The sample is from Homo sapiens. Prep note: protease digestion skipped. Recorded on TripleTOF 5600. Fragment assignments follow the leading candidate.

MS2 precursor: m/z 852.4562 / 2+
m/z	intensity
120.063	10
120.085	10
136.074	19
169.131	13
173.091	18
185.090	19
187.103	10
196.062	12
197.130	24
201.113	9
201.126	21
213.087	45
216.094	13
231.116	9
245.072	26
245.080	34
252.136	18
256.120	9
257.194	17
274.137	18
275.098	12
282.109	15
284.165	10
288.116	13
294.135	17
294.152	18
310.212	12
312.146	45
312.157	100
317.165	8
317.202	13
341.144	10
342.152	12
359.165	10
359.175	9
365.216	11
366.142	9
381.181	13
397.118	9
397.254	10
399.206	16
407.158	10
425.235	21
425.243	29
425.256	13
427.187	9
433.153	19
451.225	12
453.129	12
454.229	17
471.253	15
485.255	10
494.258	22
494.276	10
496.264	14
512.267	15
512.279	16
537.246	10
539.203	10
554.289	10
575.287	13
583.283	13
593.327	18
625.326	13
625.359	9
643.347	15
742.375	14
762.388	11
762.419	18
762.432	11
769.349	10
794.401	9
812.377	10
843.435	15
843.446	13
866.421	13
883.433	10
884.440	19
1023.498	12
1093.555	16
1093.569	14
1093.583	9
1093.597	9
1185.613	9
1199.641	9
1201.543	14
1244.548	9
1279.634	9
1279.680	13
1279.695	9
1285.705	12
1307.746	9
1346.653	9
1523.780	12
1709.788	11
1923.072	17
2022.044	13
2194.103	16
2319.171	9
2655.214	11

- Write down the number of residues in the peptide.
  Its length is 16 residues.

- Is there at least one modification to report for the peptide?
  No, none.

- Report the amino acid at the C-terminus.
  That is threonine (T).

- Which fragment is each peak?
  120.063 (y1 +T), 762.388 (y7), 1093.555 (y10 +MTV), 1279.634 (y12 +SV), 213.087 (b2 +DP), 312.157 (b3 +V), 425.243 (b4 +L), 512.267 (b5 +S), 742.375 (b7 +VM), 843.435 (b8 +T), 1185.613 (b11 +VKD), 593.327 (b11(2+)), 173.091 (y2-H2O), 274.137 (y3-H2O), 294.152 (b3-H2O), 494.258 (b5-H2O), 185.090 (a2), 284.165 (a3), 843.446 (precursor-H2O(2+)), 310.212 (int PVL), 471.253 (int KDLN)

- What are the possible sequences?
  1. DPVLSVMTVKDLNTAT, very high

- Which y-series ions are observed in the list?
  y1, y7, y10 and y12.

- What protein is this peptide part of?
  Stomatin-like protein 1 (STOML1, Q9UBI4), residues 151 to 166.

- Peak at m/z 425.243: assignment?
  m/z 425.243, ion b4, the first 4 residues (DPVL), charge 1+.